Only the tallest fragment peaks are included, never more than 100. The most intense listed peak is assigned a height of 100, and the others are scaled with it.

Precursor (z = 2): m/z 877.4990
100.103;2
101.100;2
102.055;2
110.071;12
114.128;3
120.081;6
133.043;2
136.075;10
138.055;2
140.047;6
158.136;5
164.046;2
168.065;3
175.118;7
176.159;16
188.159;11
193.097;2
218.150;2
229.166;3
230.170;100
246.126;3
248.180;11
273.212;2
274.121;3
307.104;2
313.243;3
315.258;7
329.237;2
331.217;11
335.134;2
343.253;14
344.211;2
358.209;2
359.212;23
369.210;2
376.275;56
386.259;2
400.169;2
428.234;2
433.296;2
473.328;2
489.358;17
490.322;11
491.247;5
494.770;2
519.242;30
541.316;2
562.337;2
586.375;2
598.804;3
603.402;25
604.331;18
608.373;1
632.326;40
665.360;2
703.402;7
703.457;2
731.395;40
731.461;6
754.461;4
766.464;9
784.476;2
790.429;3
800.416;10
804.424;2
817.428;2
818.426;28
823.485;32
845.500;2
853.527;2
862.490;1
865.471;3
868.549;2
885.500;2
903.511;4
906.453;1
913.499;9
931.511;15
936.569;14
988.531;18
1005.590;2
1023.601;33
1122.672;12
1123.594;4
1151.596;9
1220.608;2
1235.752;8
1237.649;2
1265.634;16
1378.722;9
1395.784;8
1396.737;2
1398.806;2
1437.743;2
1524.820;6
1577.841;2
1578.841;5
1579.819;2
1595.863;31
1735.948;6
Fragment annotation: 230.170 -> cleaved tag, 376.275 -> y1, 632.326 -> b3, 731.395 -> b4, 1023.601 -> y7, 823.485 -> y5, 519.242 -> b2, 818.426 -> b5, 603.402 -> y3, 359.212 -> b1, 604.331 -> a3, 988.531 -> b7, 489.358 -> y2, 1265.634 -> b9, 931.511 -> b6, 936.569 -> y6, 1122.672 -> y8, 331.217 -> a1, 136.075 -> imm Y, 800.416 -> b5-H2O, 1151.596 -> b8, 1378.722 -> b10, 766.464 -> y4, 913.499 -> b6-H2O, 1395.784 -> y10, 1235.752 -> y9, 703.402 -> a4, 491.247 -> a2, 903.511 -> a6, 1123.594 -> a8, 274.121 -> int C[Carbamidomethyl]L, 790.429 -> a5, 246.126 -> int C[Carbamidomethyl]L-CO, 586.375 -> y3-NH3, 335.134 -> int GYN, 1237.649 -> a9, 133.043 -> imm C(cam), 1005.590 -> y7-H2O
Peptide candidates:
1. [TMT6plex]-Q[Deamidated]C[Carbamidomethyl]LVSLGYNIK[TMT6plex] (0.99)
PTMs: a TMT 6/10/11-plex tag on the N-terminus, deamidation on Q1, carbamidomethylation on C2 and a TMT 6/10/11-plex tag on K11
Elemental formula: C73[13C]8H134N16[15N]2O22S
Monoisotopic mass: 1752.9850 Da
Precursor error: -0.9 ppm
Backbone bonds with an ion: 10 of 10
Observed mass: 1752.983 Da
Order not shown by the fragments: none

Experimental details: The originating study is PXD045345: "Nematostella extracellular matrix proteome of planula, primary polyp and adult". The origin of the sample is Nematostella vectensis. Recorded for this sample: material: decellularized mesoglea (extracellular matrix). The protease used was trypsin. Spectra from Q Exactive.